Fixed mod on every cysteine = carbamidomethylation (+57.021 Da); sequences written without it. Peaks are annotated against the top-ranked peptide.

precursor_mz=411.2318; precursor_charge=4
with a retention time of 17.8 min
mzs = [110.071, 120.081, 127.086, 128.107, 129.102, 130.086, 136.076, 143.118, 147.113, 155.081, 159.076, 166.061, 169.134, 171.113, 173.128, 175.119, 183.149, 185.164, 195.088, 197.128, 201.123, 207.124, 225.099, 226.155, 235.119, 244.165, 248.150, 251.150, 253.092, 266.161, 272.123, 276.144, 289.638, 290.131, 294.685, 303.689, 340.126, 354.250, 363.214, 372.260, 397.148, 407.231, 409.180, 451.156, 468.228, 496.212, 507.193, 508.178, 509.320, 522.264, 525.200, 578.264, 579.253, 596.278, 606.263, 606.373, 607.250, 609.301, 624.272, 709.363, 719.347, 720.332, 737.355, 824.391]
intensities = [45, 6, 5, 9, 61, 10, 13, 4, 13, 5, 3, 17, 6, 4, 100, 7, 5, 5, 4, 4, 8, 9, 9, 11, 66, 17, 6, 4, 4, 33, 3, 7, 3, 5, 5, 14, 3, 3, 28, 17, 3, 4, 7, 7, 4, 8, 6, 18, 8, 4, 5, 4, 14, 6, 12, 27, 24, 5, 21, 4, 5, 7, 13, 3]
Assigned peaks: 147.113 y1 +K, 244.165 y2 +P, 372.260 y3 +K, 509.320 y4 +H, 606.373 y5 +P, 303.689 y5^2+, 201.123 b2 +SL, 824.391 b8, 129.102 y1-H2O, 130.086 y1-NH3, 226.155 y2-H2O, 354.250 y3-H2O, 173.128 a2, 272.123 int. DGV, 340.126 int. SHD, 363.214 int. PHK, 397.148 int. SHDG, 409.180 int. HDGV, 110.071 imm(H)
Peptide candidates:
* SLQSHDGVIVPHKPK | 0.99
Elemental formula: C73H120N22O21
Mass error: -1.1 ppm
Share of listed intensity explained: 48%
Bond coverage: 7 of 14
Observed mass: 1640.898 Da

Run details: Sample details: run type: standard. Fragmentation was carried out by HCD. Source: synthetic peptides.